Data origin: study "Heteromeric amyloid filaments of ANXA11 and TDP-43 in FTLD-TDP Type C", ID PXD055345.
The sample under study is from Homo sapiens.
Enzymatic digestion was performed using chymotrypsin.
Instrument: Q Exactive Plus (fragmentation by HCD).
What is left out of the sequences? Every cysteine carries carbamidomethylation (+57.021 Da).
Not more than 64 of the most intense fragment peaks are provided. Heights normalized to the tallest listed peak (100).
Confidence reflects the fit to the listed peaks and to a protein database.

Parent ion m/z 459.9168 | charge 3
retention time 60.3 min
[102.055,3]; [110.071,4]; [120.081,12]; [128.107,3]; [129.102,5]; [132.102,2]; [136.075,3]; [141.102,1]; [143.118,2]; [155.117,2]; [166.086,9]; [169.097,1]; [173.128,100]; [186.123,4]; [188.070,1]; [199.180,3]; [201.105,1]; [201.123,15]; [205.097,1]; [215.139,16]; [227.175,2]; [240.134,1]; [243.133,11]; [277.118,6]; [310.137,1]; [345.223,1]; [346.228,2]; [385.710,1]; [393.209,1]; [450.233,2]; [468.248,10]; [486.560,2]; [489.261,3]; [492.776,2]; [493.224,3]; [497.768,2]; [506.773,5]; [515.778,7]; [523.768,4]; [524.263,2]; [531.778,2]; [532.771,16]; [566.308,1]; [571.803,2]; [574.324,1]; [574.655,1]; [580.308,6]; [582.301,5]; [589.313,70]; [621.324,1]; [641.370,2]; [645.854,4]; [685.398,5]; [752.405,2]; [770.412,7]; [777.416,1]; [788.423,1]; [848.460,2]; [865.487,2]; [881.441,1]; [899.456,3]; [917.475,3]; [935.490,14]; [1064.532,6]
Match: SLLESARKPTEF
Estimated confidence: 99%
Molecular formula: C61H100N16O20 | Theoretical neutral mass: 1376.7300 Da | Error: -1.0 ppm | Protein's organism: Homo sapiens | Residues whose order the peaks leave open: P9-E11
Interpreted peaks: 173.128 = a2, 589.313 = y10^2, 215.139 = internal-LE-CO, 532.771 = y9^2, 201.123 = b2, 935.490 = y8, 120.081 = immonium F, 243.133 = internal-LE, 468.248 = y8^2, 166.086 = y1, 277.118 = y2-H2O, 580.308 = y10-H2O^2, 1064.532 = y9, 523.768 = y9-H2O^2, 645.854 = y11^2, 199.180 = internal-LL-CO, 102.055 = immonium E, 493.224 = y4, 917.475 = y8-H2O, 524.263 = y9-NH3^2, 848.460 = y7, 227.175 = internal-LL, 777.416 = y6, 621.324 = y5, 393.209 = y10^3